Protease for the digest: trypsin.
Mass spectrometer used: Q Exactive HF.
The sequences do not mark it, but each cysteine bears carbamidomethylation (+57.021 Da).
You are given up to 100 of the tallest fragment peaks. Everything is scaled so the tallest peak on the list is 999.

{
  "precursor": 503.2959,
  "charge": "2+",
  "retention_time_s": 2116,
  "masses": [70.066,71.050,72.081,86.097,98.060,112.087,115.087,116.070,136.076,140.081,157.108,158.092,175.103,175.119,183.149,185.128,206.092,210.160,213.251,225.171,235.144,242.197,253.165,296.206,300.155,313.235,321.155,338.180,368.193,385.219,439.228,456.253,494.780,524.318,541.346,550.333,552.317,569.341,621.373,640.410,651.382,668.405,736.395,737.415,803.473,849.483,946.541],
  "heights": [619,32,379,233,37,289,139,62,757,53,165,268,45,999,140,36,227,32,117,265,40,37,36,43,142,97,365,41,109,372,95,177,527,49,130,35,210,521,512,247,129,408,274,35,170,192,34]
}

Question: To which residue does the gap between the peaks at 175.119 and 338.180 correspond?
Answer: Gap of 163.061 observed, consistent with residue mass 163.063 for tyrosine (Y).

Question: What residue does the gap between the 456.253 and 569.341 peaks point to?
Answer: It works out to 113.088, which fits leucine or isoleucine (L/I) (residue mass 113.084).

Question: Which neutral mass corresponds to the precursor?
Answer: Taking the proton mass 1.00728 off the m/z and then multiplying by 2 gives 1004.577 Da.

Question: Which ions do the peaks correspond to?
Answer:
175.119,y1 +R
338.180,y2 +Y
550.333,y4 +LV
621.373,y5 +A
736.395,y6 +D
849.483,y7 +L
385.219,b3 +RLD
456.253,b4 +A
569.341,b5 +L
668.405,b6 +V
157.108,y1-H2O
158.092,y1-NH3
321.155,y2-NH3
253.165,b2-NH3
368.193,b3-NH3
439.228,b4-NH3
552.317,b5-NH3
651.382,b6-NH3
242.197,a2
541.346,a5
640.410,a6
494.780,precursor-NH3++
185.128,internal AL
300.155,internal LDA
72.081,imm V
86.097,imm L/I
112.087,imm R-NH3
136.076,imm Y

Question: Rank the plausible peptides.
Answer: RLDALVYR
Reliability: 0.99
Other candidates: none